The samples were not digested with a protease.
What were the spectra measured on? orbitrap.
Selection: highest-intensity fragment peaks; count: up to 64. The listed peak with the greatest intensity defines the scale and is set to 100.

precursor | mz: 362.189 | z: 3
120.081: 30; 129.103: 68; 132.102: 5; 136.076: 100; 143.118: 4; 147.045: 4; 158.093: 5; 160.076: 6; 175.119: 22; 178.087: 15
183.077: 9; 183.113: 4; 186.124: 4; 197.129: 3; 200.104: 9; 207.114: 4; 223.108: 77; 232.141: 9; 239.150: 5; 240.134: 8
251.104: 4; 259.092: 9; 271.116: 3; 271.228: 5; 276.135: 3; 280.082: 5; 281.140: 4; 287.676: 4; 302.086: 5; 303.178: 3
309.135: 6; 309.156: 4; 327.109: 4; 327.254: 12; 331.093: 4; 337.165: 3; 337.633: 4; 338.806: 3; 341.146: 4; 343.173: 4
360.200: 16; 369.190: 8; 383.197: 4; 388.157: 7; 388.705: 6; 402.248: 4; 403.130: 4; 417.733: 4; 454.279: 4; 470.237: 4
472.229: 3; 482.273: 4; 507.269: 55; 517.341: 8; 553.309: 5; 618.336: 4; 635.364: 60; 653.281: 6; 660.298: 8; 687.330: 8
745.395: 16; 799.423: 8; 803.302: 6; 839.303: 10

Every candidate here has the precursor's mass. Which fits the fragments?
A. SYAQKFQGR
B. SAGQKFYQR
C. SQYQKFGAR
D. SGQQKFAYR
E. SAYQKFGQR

Option A: SYAQKFQGR.

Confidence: 99%
Peaks accounted for: Imm-F 120.081; Imm-Y 136.076; y1-NH3 158.093; y1 175.119; int(AQ) 200.104; a2 223.108; y2 232.141; b2 251.104; int(FQ) 276.135; b5-NH3 2+ 281.140; y3-NH3 343.173; y3 360.200; y7 2+ 417.733; y4 507.269; y5-NH3 618.336; y5 635.364